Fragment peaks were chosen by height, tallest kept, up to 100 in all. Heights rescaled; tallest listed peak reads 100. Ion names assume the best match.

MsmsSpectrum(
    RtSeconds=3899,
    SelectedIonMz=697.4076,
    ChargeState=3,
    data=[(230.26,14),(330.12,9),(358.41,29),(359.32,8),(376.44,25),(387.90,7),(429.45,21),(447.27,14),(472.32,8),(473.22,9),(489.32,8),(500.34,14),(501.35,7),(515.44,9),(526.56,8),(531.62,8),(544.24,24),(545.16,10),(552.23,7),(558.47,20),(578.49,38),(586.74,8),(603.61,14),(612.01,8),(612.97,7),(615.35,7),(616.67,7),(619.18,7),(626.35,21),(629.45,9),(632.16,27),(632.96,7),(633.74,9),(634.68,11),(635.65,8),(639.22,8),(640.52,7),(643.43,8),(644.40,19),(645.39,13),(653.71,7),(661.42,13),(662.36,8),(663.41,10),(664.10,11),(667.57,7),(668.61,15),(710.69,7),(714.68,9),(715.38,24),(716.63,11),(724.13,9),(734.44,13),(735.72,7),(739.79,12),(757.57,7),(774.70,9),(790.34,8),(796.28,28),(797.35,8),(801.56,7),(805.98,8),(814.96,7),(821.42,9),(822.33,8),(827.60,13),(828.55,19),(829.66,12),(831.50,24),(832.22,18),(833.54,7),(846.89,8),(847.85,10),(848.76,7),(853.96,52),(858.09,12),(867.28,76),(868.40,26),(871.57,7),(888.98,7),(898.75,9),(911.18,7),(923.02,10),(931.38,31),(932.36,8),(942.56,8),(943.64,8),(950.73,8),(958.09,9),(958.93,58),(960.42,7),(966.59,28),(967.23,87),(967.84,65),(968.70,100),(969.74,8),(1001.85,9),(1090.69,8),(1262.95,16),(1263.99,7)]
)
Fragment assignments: y4 at 774.70; y4^2 at 387.90; y6 +LN at 1001.85; y8^2 +GF at 603.61; y9 +G at 1262.95; y9^2 at 632.16; y13^2 at 796.28; y14^2 +A at 831.50; y15^2 +A at 867.28; y15^3 at 578.49; b1 +[TMT6plex]-Q at 358.41; b2 +A at 429.45; b3 +A at 500.34; b5 +GS at 644.40; b7 +AI at 828.55; b9 +GG at 942.56; b15^2 at 958.93; y2-NH3 at 515.44; y4-NH3 at 757.57; y5-NH3 at 871.57; b13-H2O^2 at 714.68; b1 13C at 359.32; b7 13C at 829.66; y9 13C at 1263.99
Match: [TMT6plex]-QAAGSAIGGFLNEIK[TMT6plex]R (prob. 0.99)
Modified residues: a TMT 6/10/11-plex tag on the N-terminus and a TMT 6/10/11-plex tag on K15 | Explained intensity: 31% | Backbone bonds with an ion: 10 of 15 | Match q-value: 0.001 | Protein match: Vacuolar protein 14 C-terminal Fig4-binding domain-containing protein (PECAL_3P18470, A0A8J2SHG9) | Measured neutral mass: 2089.201 Da

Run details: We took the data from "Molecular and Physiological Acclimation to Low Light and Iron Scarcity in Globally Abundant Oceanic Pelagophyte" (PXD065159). Sample: Pelagomonas calceolata. Conditions of this sample: strain: CCMP1756; material: cells; medium: Aquil synthetic seawater; mixed conditions: iron replete, deplete and resupply at high and low light, day and night, plus pooled reference; fraction: 10. The protease here was trypsin. Instrument: LTQ Orbitrap Velos (fragmentation by CID). MS2 resolution: low (0.5 m/z tolerance).